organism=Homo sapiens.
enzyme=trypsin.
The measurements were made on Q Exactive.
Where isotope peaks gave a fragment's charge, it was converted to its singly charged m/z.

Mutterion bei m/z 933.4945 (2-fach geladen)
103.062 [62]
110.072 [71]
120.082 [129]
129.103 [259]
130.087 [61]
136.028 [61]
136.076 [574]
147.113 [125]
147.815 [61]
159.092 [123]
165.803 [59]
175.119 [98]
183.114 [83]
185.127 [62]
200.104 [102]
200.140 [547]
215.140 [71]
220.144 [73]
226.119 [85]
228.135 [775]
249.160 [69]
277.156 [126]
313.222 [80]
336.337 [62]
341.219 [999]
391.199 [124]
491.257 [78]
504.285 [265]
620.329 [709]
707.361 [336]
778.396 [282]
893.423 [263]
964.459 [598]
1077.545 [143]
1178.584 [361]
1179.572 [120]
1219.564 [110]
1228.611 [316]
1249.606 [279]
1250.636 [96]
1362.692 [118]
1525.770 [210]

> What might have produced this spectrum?
NLIYLATIADASPTSTSK - 0.99

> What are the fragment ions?
129.103 y1-H2O | 130.087 y1-NH3 | 136.076 immonium Y | 147.113 y1 | 185.127 int. LA | 200.140 a2 | 215.140 int. TI | 228.135 b2 | 249.160 int. IY-CO | 277.156 int. IY | 313.222 a3 | 341.219 b3 | 504.285 b4 | 620.329 y6 | 707.361 y7 | 778.396 y8 | 893.423 y9 | 964.459 y10 | 1077.545 y11 | 1178.584 y12 | 1362.692 y14 | 1525.770 y15

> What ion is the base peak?
That peak, m/z 341.219, is b3: the first 3 residues (NLI), charge 1+.

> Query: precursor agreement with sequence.
The calculated value is m/z 933.4964, and the resulting error is -2.0 ppm.

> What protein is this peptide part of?
SS18-like protein 2 (SS18L2, Q9UHA2), residues 57 to 74.

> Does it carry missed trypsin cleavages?
The peptide contains none.